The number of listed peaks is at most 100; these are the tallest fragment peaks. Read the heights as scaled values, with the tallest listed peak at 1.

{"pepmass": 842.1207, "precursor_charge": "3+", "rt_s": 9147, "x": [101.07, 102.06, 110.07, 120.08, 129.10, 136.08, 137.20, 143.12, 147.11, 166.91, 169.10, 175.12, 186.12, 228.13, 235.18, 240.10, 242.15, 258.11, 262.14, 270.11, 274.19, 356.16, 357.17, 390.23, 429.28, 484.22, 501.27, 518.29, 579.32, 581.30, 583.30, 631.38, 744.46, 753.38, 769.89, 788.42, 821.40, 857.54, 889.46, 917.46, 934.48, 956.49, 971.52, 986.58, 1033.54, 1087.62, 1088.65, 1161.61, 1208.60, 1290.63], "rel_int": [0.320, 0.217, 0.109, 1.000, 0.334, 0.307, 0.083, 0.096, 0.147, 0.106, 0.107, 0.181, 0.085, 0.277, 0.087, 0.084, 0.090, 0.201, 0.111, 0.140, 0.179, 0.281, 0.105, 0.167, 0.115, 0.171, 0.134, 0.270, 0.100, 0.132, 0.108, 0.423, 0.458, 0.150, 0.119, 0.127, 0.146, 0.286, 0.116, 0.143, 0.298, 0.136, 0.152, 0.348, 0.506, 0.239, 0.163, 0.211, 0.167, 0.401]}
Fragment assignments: 147.11 [y1 +K]; 262.14 [y2 +D]; 390.23 [y3 +K]; 518.29 [y4 +Q]; 631.38 [y5 +I]; 744.46 [y6 +I]; 857.54 [y7 +I]; 429.28 [y7^2]; 986.58 [y8 +E]; 1087.62 [y9 +T]; 971.52 [y16^2]; 356.16 [b3 +C(pyrocam)IV]; 484.22 [b4 +Q]; 821.40 [b7 +VTH]; 934.48 [b8 +L]; 1033.54 [b9 +V]; 1161.61 [b10 +Q]; 581.30 [b10^2]; 1290.63 [b11 +E]; 769.89 [b13^2 +FT]; 129.10 [y1-H2O]; 501.27 [y4-NH3]; 917.46 [b8-NH3]; 228.13 [VQ internal]; 240.10 [QE-H2O internal]; 242.15 [IQ internal]; 258.11 [QE internal]; 357.17 [VQE internal]; 101.07 [imm Q]; 102.06 [imm E]; 110.07 [imm H]; 120.08 [imm F]
Sequence: C(pyrocam)IVQVTHLVQEFTEIIIQKDK (70%)
Neutral mass: 2523.340 Da

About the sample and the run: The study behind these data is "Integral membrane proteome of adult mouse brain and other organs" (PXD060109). Organism of origin: Mus musculus. Conditions of this sample: genotype: wild type; material: bladder; extract: integral membrane fraction (carbonate-extracted); time: adult. Protein digestion was performed with trypsin.